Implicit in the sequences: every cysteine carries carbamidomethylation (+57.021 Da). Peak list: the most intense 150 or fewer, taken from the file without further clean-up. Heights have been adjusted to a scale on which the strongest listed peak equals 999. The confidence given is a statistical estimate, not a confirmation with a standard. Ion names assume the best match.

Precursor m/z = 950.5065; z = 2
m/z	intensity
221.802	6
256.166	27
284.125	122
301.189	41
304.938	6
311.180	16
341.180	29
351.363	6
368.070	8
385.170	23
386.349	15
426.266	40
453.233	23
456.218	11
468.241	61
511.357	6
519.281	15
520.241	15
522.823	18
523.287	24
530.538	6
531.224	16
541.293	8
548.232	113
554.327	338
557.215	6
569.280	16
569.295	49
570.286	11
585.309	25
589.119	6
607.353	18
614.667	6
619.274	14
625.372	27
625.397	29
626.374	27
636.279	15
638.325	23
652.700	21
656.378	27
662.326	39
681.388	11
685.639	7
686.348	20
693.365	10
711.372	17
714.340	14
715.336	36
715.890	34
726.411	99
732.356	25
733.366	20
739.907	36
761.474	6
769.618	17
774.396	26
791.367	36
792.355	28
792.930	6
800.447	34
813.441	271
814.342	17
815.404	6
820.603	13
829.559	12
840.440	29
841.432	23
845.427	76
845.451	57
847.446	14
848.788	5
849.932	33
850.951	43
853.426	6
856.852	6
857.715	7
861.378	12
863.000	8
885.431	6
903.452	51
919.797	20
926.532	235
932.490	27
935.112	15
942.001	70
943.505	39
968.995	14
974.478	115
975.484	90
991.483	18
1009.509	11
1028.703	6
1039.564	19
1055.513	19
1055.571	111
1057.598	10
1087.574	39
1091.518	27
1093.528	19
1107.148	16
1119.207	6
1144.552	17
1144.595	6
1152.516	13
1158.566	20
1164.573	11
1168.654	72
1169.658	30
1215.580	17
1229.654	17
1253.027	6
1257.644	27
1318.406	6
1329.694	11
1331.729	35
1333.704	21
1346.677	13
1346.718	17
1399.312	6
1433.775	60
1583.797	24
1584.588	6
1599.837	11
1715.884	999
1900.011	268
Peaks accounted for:
m/z 301.189: y3
m/z 554.327: y6
m/z 625.372: y7
m/z 726.411: y8
m/z 813.441: y9
m/z 926.532: y10
m/z 1055.571: y11
m/z 1168.654: y12
m/z 1331.729: y13
m/z 1715.884: y17
m/z 468.241: b5
m/z 569.295: b6
m/z 732.356: b7
m/z 845.451: b8
m/z 974.478: b9
m/z 1087.574: b10
m/z 1346.677: b13
m/z 1599.837: b16
m/z 519.281: y11-18^2
m/z 849.932: y17-17^2
m/z 714.340: b7-18
m/z 1257.644: b12-18
m/z 942.001: precursor-17^2
m/z 1900.011: precursor
m/z 284.125: int. PGE
m/z 385.170: int. PGET
m/z 548.232: int. PGETY
m/z 975.484: b9+i
m/z 1169.658: y12+i
Putative peptide: ALPGETYLELSTAPGVGPK (confidence 99%)
Mods: none | Theoretical neutral mass: 1898.9989 Da | Error: -0.3 ppm | Bond coverage: 11 of 18 | Source protein: DNA ligase (ligA, B8H5Y7) | Location: 572-590 | Species: Caulobacter vibrioides | Observed mass: 1898.998 Da | Stretches of unproven order: A1-L2, P3-E5, P14-V16, G17-K19

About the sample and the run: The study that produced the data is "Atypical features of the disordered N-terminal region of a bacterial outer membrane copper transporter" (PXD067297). The sample analysed here came from Caulobacter vibrioides NA1000. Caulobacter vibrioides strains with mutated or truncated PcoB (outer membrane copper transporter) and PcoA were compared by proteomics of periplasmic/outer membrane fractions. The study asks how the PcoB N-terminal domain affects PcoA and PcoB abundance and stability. The sample: strain: NA1000; medium: PYE. Protein cleavage by trypsin. What were the spectra measured on? timsTOF Pro.